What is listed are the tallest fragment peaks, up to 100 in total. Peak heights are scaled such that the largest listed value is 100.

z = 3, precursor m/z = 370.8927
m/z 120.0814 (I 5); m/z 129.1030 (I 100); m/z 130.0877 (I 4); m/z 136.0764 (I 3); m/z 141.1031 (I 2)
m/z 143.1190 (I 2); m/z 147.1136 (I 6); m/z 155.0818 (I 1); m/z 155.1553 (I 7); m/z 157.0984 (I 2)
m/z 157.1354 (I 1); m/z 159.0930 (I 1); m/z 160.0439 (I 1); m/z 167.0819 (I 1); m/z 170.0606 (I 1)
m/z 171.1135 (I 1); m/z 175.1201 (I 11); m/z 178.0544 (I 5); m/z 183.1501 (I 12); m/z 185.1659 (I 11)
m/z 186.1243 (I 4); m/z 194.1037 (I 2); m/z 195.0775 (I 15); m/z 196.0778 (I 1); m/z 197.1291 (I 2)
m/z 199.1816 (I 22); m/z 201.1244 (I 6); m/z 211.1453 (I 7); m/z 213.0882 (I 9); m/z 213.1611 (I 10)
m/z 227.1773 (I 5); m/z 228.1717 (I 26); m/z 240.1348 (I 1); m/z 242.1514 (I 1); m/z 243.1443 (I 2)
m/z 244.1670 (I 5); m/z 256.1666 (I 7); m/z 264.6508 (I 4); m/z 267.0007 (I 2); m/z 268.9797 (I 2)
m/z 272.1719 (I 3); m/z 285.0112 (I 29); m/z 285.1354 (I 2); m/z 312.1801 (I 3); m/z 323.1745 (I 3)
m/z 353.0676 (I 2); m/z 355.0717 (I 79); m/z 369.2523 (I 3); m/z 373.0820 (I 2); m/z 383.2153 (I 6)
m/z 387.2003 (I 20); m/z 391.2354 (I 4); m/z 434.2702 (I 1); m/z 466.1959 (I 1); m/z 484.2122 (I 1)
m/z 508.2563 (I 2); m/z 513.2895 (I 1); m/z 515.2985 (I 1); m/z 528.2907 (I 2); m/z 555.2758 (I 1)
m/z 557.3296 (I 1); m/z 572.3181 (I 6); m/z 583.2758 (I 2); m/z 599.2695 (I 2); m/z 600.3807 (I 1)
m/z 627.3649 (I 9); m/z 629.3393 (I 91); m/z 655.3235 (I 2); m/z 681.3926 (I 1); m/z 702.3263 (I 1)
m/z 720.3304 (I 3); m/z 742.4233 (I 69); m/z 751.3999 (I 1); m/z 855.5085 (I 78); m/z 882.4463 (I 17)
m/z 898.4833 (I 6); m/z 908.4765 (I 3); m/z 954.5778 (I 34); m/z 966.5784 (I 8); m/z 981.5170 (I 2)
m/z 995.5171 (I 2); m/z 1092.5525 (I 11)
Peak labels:
129.10: a1
143.12: internal IG-CO
157.10: b1
171.11: internal IG
175.12: y1
185.17: internal VL-CO
186.12: internal GK
194.10: y3 2+
199.18: internal LI-CO
213.09: internal PD
213.16: internal VL
227.18: internal LI
228.17: a2
243.14: internal GGK
256.17: b2
369.25: b3
387.20: y3
515.30: y4
572.32: y5
629.34: y6
742.42: y7
855.51: y8
954.58: y9
Best hit: [+57.0215]-VVLIGGKPDR - 75%
Precursor neutral mass: 1109.656 Da

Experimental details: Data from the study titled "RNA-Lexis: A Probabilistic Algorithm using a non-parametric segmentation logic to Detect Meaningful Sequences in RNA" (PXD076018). The sample derives from Homo sapiens. Enzymatic digestion was performed using trypsin. Instrument: Orbitrap Exploris 480. These are deconvoluted peaks, so an ion of higher charge, the precursor included, can appear at its 1+ m/z.